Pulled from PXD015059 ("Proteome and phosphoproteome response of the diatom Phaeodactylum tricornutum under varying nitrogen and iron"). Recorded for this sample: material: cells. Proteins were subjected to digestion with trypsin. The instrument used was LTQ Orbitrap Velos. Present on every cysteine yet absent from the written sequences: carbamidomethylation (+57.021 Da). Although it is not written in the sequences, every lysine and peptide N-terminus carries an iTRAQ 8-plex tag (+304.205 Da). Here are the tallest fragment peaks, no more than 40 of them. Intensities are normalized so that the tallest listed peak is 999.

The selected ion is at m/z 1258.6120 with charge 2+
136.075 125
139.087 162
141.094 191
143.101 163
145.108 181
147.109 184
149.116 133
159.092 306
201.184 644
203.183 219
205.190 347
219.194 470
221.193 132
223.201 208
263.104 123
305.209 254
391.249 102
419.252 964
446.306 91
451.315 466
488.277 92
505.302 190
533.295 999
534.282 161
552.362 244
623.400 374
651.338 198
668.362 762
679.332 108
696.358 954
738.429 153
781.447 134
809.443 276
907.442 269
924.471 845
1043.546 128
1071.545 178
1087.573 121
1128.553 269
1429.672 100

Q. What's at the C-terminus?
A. K, that is, lysine.

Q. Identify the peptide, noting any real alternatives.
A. NNYIDFGWDSFDDATK, 99%

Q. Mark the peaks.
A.
Imm-Y	136.075
Imm-W	159.092
tag ion	305.209
b1	419.252
y1	451.315
a2	505.302
b2	533.295
y2	552.362
y3	623.400
a3	668.362
b3-NH3	679.332
b3	696.358
y4	738.429
a4	781.447
b4	809.443
b5-NH3	907.442
b5	924.471
a6	1043.546
b6	1071.545
b7	1128.553
b9	1429.672

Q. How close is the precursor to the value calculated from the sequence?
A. The computed m/z is 1258.6131; the error is therefore -0.9 ppm.

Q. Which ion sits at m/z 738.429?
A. The peak at m/z 738.429 is y4: the last 4 residues (DATK), charge 1+.

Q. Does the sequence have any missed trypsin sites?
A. It has none.

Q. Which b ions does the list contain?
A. b1, b2, b3, b4, b5, b6, b7 and b9.